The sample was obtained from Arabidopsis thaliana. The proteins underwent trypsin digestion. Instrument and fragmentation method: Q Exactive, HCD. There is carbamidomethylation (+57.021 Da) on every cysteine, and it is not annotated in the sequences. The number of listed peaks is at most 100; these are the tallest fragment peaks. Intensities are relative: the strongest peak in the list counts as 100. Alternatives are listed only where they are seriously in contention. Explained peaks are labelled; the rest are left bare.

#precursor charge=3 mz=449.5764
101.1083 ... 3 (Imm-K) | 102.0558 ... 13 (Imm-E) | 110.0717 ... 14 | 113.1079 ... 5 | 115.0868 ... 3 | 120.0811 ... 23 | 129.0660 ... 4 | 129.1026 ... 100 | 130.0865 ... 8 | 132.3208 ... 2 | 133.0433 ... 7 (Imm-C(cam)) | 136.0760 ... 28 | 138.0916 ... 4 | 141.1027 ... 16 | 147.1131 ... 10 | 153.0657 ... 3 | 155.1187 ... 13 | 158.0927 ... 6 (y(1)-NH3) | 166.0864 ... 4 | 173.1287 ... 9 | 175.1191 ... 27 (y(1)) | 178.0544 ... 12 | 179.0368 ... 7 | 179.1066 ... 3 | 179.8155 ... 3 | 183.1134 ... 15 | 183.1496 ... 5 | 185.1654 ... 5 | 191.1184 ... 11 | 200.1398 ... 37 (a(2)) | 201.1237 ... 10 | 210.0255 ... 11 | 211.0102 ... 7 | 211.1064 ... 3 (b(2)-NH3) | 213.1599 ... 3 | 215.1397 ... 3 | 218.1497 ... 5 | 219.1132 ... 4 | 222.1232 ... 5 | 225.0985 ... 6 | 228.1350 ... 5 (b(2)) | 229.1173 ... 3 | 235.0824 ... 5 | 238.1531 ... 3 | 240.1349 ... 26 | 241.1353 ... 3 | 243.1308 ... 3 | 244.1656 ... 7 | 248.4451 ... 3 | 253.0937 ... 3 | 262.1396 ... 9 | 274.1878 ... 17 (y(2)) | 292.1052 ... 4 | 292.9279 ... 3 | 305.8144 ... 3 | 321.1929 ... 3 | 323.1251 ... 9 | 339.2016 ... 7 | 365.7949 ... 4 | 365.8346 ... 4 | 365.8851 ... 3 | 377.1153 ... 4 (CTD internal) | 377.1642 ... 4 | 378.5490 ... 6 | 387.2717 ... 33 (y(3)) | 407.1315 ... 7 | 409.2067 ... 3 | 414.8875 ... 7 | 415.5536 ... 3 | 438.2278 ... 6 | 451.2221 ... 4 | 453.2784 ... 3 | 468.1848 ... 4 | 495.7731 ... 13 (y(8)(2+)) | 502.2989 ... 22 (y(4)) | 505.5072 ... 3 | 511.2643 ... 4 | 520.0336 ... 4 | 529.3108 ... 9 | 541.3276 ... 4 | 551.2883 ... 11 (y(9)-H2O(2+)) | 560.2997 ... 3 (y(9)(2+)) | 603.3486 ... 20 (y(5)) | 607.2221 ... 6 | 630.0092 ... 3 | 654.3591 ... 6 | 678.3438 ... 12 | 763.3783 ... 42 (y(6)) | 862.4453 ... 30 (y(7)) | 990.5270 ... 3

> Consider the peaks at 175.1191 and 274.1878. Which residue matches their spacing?
With a residue mass of 99.0684, valine (V) matches the gap of 99.0687.

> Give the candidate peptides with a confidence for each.
NLEKVCTDLVR (99%)

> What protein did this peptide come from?
Small ribosomal subunit protein uS10z/uS10x (RPS20A, P49200), residues 36 to 46; number of other genes with the same peptide: 3.

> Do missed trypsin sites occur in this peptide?
1 in total, after K4.

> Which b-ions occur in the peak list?
b2.